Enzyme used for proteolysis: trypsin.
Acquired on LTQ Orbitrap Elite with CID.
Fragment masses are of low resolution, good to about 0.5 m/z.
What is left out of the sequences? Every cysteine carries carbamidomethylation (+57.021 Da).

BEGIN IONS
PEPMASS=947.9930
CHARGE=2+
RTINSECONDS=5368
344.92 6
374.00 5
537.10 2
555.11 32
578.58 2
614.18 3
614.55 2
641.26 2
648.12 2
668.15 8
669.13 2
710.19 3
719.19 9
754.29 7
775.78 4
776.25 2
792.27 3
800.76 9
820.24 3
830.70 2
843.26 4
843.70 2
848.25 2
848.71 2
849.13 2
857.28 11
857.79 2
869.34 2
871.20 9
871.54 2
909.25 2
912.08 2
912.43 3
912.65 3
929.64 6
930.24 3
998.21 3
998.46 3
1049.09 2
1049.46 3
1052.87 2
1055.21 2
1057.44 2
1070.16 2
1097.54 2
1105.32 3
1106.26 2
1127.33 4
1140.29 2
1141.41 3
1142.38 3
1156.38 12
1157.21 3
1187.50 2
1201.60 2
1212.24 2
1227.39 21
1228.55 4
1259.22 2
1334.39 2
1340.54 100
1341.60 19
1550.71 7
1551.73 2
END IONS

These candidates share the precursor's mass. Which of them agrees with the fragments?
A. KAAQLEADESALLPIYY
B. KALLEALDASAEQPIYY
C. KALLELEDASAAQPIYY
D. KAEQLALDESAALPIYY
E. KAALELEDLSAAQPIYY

Option D: KAEQLALDESAALPIYY. Matched b and y ion counts: 11 for A, 9 for B, 14 for C, 17 for D and 13 for E.

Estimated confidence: 99%
Annotation: 344.92 = y(2), 537.10 = y(4)-H2O, 555.11 = y(4), 641.26 = b(6), 668.15 = y(5), 669.13 = y(5) isotope, 719.19 = b(14)++, 754.29 = b(7), 792.27 = y(7)-H2O, 857.28 = b(16)++, 869.34 = b(8), 998.21 = b(9), 1141.41 = y(10), 1142.38 = y(10) isotope, 1156.38 = b(11), 1157.21 = b(11) isotope, 1227.39 = b(12), 1228.55 = b(12) isotope, 1340.54 = b(13), 1341.60 = b(13) isotope, 1550.71 = b(15), 1551.73 = b(15) isotope